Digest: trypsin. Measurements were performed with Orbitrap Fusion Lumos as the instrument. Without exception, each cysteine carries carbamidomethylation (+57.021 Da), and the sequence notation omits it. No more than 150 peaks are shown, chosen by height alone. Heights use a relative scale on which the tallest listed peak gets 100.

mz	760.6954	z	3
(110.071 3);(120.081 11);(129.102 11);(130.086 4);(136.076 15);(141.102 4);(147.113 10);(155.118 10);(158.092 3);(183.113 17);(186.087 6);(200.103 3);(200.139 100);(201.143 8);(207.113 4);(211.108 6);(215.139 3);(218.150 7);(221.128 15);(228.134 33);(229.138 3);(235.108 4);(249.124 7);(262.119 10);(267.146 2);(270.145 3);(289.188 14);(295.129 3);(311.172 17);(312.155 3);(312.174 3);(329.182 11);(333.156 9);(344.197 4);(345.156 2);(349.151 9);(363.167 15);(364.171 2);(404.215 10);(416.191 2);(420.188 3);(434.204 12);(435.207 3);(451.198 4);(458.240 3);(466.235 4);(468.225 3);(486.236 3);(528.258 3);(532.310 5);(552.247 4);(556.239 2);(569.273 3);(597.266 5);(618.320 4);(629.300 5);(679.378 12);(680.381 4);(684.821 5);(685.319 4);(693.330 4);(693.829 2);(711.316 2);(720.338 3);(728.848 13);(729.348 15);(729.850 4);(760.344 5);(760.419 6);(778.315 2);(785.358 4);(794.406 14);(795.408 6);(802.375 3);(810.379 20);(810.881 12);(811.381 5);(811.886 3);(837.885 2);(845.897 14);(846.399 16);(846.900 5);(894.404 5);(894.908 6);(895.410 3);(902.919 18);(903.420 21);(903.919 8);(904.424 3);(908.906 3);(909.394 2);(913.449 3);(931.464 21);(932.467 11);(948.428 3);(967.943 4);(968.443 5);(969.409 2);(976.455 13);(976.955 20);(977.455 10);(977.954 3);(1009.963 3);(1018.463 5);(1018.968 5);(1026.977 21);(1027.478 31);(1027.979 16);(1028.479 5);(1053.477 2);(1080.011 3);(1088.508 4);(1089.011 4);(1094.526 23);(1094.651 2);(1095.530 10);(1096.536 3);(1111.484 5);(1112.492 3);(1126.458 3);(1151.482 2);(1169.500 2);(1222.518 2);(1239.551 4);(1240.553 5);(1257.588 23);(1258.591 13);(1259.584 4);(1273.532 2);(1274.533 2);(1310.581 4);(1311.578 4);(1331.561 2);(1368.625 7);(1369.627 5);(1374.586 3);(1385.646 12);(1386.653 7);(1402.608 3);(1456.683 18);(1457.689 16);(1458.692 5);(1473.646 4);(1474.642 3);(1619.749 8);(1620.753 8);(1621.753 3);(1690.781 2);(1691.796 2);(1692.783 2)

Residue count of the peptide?
Residue count: 19.

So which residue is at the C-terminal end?
That is lysine (K).

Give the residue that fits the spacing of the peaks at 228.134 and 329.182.
A residue mass of 101.048, that of threonine (T), matches the observed gap of 101.048.

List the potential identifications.
NLTFNAYAQYYHDFKDAAK [confident]

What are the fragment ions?
y1 (147.113), y2 (218.150), y3 (289.188), y4 (404.215), y5 (532.310), y6 (679.378), y7 (794.406), y8 (931.464), y8^2 (466.235), y9 (1094.526), y10 (1257.588), y10^2 (629.300), y11 (1385.646), y11^2 (693.330), y12 (1456.683), y12^2 (728.848), y13 (1619.749), y13^2 (810.379), y14 (1690.781), y14^2 (845.897), y15^2 (902.919), y16^2 (976.455), y17^2 (1026.977), b2 (228.134), b3 (329.182), y1-H2O (129.102), y1-NH3 (130.086), y8-H2O (913.449), y11-NH3 (1368.625), y11-NH3^2 (684.821), y12-NH3^2 (720.338), y15-NH3^2 (894.404), y16-NH3^2 (967.943), y17-NH3^2 (1018.463), b2-NH3 (211.108), b3-H2O (311.172), b3-NH3 (312.155), b4-H2O (458.240), a2 (200.139), NA-CO internal (158.092), NA internal (186.087), AQ internal (200.103), AY-CO internal (207.113), LT internal (215.139), TF-CO internal (221.128), AY internal (235.108), TF internal (249.124), FN internal (262.119), FNA internal (333.156), TFN-H2O internal (345.156), NAY internal (349.151), TFN internal (363.167), NAYA internal (420.188), TFNA internal (434.204), HDFK internal (528.258), imm H (110.071), imm F (120.081), imm Y (136.076), a2 iso1 (201.143), b2 iso1 (229.138), b3-H2O iso1 (312.174), TFN internal iso1 (364.171), TFNA internal iso1 (435.207), y6 iso1 (680.381), y11-NH3^2 iso1 (685.319), y11^2 iso1 (693.829), y12^2 iso1 (729.348), y12^2 iso2 (729.850), y7 iso1 (795.408), y13^2 iso1 (810.881), y13^2 iso2 (811.381), y13^2 iso3 (811.886), y14^2 iso1 (846.399), y14^2 iso2 (846.900), y15-NH3^2 iso1 (894.908), y15-NH3^2 iso2 (895.410), y15^2 iso1 (903.420), y15^2 iso2 (903.919), y15^2 iso3 (904.424), y8 iso1 (932.467), y16-NH3^2 iso1 (968.443), y16^2 iso1 (976.955), y16^2 iso2 (977.455), y16^2 iso3 (977.954), y17-NH3^2 iso1 (1018.968), y17^2 iso1 (1027.478), y17^2 iso2 (1027.979), y17^2 iso3 (1028.479), y9 iso1 (1095.530), y9 iso2 (1096.536), y10 iso1 (1258.591), y10 iso2 (1259.584), y11-NH3 iso1 (1369.627), y11 iso1 (1386.653), y12 iso1 (1457.689), y12 iso2 (1458.692), y13 iso1 (1620.753), y13 iso2 (1621.753), y14 iso1 (1691.796)

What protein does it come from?
SusC/RagA family protein (CTM58_09530, A0A2M8TWG0), residues 511 to 529; it is shared, with other genes numbering 11.

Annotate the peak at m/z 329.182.
Peak at m/z 329.182, assigned b3: the first 3 residues (NLT), charge 1+.

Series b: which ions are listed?
b2 and b3.

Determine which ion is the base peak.
You are looking at a2 at m/z 200.139, which corresponds to the first 2 residues (NL), charge 1+, minus CO.